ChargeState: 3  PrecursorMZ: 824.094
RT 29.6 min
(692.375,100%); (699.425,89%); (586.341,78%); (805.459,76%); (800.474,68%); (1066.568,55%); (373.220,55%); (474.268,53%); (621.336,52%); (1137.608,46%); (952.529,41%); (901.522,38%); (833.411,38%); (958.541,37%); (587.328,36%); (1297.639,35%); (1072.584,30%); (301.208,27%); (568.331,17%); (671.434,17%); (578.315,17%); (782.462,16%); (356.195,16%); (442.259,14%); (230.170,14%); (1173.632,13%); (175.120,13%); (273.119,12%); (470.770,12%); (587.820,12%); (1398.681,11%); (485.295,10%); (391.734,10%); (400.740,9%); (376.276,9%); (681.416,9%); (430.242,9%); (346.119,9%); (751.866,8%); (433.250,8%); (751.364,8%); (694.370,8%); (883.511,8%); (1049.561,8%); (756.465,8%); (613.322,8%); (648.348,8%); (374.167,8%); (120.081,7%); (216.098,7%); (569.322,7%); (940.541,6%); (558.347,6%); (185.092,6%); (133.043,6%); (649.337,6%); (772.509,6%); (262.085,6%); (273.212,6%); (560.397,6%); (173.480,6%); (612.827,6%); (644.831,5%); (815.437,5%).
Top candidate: [TMT6plex]-APSTITTGNTC[Carbamidomethyl]ANFLAFTPTR
Match confidence: 0.99
Calculated monoisotopic mass: 2469.2525 Da
Matched intensity: 80%
Bonds covered: 18 of 20
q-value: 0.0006
Measured neutral mass: 2469.260 Da
Termini: one end was not made by the enzyme
Residues the ladder does not order: P2-S3, P19-T20
Fragment ions: 120.08 -> immonium F; 133.04 -> immonium C(cam); 175.12 -> y1; 185.09 -> PS internal; 216.10 -> NT internal; 230.17 -> tag ion; 262.09 -> TC[Carbamidomethyl] internal; 273.12 -> TGN internal; 273.21 -> a1; 301.21 -> b1; 346.12 -> C[Carbamidomethyl]AN internal; 356.20 -> y3-NH3; 373.22 -> y3; 374.17 -> TTGN internal; 474.27 -> y4; 485.30 -> b3; 558.35 -> a4; 568.33 -> b4-H2O; 586.34 -> b4; 621.34 -> y5; 671.43 -> a5; 681.42 -> b5-H2O; 692.38 -> y6; 699.43 -> b5; 782.46 -> b6-H2O; 800.47 -> b6; 805.46 -> y7; 883.51 -> b7-H2O; 901.52 -> b7; 940.54 -> b8-H2O; 952.53 -> y8; 958.54 -> b8; 1066.57 -> y9; 1072.58 -> b9; 1137.61 -> y10; 1173.63 -> b10; 1297.64 -> y11; 1398.68 -> y12

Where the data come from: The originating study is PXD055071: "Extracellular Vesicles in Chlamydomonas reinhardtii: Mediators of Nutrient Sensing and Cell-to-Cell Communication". organism=Chlamydomonas reinhardtii. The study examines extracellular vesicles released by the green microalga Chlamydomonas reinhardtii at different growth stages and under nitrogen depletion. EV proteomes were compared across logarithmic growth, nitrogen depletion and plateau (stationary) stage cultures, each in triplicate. Conditions of this sample: material: extracellular vesicles from culture medium. Enzyme used for proteolysis: trypsin. MS2 spectra: HCD, acquired on Orbitrap Fusion.